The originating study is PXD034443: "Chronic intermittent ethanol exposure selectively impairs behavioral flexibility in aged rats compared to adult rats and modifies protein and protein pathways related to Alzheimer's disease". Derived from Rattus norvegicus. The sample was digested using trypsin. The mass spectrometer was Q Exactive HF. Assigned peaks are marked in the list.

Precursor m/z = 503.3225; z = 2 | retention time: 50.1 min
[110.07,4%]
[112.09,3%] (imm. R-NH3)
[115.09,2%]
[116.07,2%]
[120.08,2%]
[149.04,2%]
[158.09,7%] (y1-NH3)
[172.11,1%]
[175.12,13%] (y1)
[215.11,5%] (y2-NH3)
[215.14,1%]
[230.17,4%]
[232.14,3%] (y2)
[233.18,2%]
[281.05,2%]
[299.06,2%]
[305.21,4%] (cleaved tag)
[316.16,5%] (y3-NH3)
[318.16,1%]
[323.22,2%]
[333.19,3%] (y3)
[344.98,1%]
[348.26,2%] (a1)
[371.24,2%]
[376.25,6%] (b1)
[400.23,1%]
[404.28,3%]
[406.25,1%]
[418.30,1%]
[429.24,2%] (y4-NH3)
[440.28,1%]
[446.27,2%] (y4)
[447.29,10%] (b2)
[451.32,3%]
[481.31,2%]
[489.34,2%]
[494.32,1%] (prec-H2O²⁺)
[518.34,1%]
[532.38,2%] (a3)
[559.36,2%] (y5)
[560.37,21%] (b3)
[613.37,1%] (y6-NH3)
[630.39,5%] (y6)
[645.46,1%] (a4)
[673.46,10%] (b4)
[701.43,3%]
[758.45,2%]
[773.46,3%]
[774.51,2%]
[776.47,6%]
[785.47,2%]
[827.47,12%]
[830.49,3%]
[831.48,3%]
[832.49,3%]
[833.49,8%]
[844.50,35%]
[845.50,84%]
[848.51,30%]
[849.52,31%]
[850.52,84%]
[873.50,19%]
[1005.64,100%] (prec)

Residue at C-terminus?
Arginine, R.

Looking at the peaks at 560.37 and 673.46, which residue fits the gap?
Gap: 113.09 | Match: leucine or isoleucine (L/I) | Residue mass: 113.08

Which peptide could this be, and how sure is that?
[TMTpro]-AALLTGR, 99%